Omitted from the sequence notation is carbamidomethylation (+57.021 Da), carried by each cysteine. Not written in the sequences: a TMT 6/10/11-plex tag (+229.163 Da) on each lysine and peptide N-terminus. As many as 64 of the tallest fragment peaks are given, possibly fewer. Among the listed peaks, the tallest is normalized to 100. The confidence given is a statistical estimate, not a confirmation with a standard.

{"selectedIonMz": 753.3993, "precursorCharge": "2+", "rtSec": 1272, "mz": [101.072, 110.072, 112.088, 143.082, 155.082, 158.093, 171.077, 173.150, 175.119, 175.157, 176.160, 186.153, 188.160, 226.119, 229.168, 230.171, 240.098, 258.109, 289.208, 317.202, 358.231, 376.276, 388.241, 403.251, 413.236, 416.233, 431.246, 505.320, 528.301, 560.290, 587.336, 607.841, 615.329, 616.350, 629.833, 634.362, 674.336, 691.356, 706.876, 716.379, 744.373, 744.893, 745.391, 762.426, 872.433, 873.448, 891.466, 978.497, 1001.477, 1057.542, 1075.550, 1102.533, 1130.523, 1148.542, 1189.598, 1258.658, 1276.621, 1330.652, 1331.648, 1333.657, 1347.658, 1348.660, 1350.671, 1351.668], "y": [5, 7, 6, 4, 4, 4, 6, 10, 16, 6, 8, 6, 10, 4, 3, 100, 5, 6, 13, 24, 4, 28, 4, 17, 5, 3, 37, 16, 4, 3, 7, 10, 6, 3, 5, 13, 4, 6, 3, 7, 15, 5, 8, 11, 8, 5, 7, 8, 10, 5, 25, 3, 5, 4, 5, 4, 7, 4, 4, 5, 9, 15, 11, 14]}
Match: SNPSEQEEK
ID confidence: high, 99%
Modifications: only the fixed ones
Species: Mus musculus
Precursor neutral mass: 1504.784 Da
Fragment matches: 101.072 [imm. Q], 230.171 [intact tag], 240.098 [internal EQ-H2O], 258.109 [internal EQ], 289.208 [a1], 317.202 [b1], 376.276 [y1], 403.251 [a2], 413.236 [b2-H2O], 431.246 [b2], 505.320 [y2], 528.301 [b3], 587.336 [a4], 615.329 [b4], 616.350 [y3-H2O], 634.362 [y3], 716.379 [a5], 744.373 [b5], 745.391 [y4-NH3], 762.426 [y4], 872.433 [b6], 873.448 [y5-H2O], 891.466 [y5], 978.497 [y6], 1001.477 [b7], 1057.542 [y7-H2O], 1075.550 [y7], 1130.523 [b8], 1189.598 [y8]

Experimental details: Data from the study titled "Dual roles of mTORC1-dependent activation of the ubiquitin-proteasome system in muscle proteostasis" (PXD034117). Origin (species): Mus musculus. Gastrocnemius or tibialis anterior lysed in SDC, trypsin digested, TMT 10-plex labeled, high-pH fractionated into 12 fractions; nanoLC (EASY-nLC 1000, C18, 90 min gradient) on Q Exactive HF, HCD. Recorded for this sample: material: skeletal muscle. enzyme=trypsin. Measurements were performed with Q Exactive HF as the instrument.